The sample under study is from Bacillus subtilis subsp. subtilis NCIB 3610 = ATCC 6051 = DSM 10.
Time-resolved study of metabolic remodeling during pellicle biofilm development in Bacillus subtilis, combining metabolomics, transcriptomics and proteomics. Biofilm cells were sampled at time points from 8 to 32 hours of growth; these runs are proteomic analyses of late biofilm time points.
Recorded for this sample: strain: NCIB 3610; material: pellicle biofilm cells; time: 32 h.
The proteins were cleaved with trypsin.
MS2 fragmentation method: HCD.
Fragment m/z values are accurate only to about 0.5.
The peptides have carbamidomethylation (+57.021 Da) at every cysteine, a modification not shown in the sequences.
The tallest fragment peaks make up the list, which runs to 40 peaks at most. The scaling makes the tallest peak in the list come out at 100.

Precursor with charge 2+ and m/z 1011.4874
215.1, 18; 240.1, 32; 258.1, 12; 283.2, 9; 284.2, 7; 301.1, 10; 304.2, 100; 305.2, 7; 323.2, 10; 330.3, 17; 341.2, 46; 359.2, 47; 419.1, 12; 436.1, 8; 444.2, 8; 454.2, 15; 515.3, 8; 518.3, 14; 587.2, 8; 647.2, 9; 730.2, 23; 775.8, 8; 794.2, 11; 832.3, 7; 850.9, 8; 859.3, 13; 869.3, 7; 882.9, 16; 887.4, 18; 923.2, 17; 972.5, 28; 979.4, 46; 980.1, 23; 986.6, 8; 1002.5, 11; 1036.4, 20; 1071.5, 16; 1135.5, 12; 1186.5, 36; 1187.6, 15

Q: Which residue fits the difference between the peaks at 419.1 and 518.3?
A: The spacing comes out at 99.2. That corresponds to valine (V), residue mass 99.1.

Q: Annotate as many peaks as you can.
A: 304.2 (y2 +ER) | 419.1 (y3 +D) | 518.3 (y4 +V) | 647.2 (y5 +E) | 794.2 (y6 +M(+15.99)) | 923.2 (y7 +E) | 1036.4 (y8 +L) | 1135.5 (y9 +V) | 775.8 (y13++) | 832.3 (y14++ +L) | 882.9 (y15++ +T) | 258.1 (b3 +GSI) | 359.2 (b4 +T) | 587.2 (b6 +LD) | 887.4 (b9 +GKD) | 986.6 (b10 +V) | 240.1 (b3-H2O) | 341.2 (b4-H2O) | 454.2 (b5-H2O) | 869.3 (b9-H2O) | 850.9 (b16-H2O++) | 444.2 (a5 or b9++) | 1002.5 (prec-H2O++)

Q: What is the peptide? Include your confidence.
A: {"GSITLDGKDVLEM(+15.99)EVDER": "99%"}

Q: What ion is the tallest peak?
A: m/z 304.2, ion y2, the last 2 residues (ER), charge 1+.

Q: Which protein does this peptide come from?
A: Vegetative protein 296 (sufC, P80866), residues 62 to 79.

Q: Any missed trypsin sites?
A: Uncut after K8; total 1.

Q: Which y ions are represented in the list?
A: y2, y3, y4, y5, y6, y7, y8, y9, y13, y14 and y15.